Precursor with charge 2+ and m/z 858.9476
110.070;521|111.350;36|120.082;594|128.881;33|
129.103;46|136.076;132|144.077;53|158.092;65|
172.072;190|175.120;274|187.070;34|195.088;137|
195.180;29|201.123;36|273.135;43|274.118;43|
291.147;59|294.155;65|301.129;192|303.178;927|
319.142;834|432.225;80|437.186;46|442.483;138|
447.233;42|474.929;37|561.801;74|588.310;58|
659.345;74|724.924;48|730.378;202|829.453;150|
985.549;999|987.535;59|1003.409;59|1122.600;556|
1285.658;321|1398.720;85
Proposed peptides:
1) NGFLYHGVVAAVADGAR - 99%
Modified residues: none | Molecular formula: C77H117N23O22 | Calculated mass: 1715.8744 Da | Error: +3.7 ppm | Matched intensity: 89% | Bonds covered: 11 of 16 | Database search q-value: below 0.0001 | Neutral mass: 1715.881 Da | Residues the ladder does not order: N1-G2, G7-V8, V12-D14, G15-A16
Matched peaks: 175.120 (y1+) | 303.178 (y3+) | 588.310 (y6+) | 659.345 (y7+) | 730.378 (y8+) | 829.453 (y9+) | 985.549 (y11+) | 1122.600 (y12+) | 561.801 (y12++) | 1285.658 (y13+) | 172.072 (b2+) | 319.142 (b3+) | 432.225 (b4+) | 158.092 (y1-NH3+) | 301.129 (b3-H2O+) | 144.077 (a2+) | 291.147 (a3+) | 187.070 (internal-AD) | 195.088 (internal-HG) | 294.155 (internal-HGV) | 110.070 (immonium H) | 120.082 (immonium F) | 136.076 (immonium Y)

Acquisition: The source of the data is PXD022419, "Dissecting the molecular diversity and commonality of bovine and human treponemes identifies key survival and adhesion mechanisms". The sample: material: cell pellet. Peptides were produced with trypsin as the protease. The mass spectrometer was Q Exactive.